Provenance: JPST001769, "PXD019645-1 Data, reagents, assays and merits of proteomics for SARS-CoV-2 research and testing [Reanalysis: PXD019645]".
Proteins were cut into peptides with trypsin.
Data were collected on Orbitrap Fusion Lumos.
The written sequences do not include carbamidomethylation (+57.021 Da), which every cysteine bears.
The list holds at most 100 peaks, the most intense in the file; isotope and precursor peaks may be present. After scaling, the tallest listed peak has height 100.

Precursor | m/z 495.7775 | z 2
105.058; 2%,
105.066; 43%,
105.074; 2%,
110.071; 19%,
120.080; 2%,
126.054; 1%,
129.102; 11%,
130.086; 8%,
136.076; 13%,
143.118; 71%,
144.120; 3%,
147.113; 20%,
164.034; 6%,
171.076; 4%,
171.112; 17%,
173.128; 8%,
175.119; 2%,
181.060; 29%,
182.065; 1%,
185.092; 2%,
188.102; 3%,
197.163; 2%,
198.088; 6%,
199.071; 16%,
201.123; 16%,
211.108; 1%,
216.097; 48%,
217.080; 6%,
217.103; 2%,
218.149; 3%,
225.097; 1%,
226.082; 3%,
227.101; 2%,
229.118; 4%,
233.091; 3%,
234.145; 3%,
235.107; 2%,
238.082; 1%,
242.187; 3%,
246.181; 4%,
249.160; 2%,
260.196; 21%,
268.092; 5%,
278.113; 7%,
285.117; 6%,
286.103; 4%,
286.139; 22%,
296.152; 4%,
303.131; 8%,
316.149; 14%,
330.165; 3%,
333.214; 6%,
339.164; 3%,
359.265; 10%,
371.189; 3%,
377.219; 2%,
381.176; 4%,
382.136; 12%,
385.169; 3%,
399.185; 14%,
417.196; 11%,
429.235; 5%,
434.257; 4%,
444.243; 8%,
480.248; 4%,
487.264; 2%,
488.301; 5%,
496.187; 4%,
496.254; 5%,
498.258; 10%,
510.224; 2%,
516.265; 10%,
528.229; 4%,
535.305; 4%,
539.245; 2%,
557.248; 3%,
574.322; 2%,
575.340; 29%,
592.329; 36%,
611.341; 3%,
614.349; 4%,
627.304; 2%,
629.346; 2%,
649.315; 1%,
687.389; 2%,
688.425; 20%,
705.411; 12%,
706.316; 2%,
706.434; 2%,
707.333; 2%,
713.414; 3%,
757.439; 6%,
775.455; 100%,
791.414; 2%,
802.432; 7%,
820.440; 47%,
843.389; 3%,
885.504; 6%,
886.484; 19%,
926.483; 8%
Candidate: SQSLSEVLK [0.99]
Modified residues: none
Chemical formula: C42H75N11O16
Precursor neutral mass: 989.540 Da
Residues the ladder does not order: S1-Q2, S5-E6
Ion assignments: 775.455 is y7 | 216.097 is b2 | 575.340 is y5 | 260.196 is y2 | 688.425 is y6 | 147.113 is y1 | 886.484 is y8-NH3 | 199.071 is b2-NH3 | 399.185 is b4-NH3 | 316.149 is int(SEV) | 129.102 is y1-H2O | 417.196 is int(SLSE) | 359.265 is y3 | 303.131 is b3 | 130.086 is y1-NH3 | 757.439 is y7-H2O | 885.504 is y8-H2O | 198.088 is b2-H2O | 285.117 is b3-H2O | 429.235 is int(LSEV) | 286.103 is b3-NH3 | 330.165 is int(LSE) | 188.102 is a2 | 242.187 is y2-H2O | 217.103 is b2 isotope | 487.264 is p-NH3^2+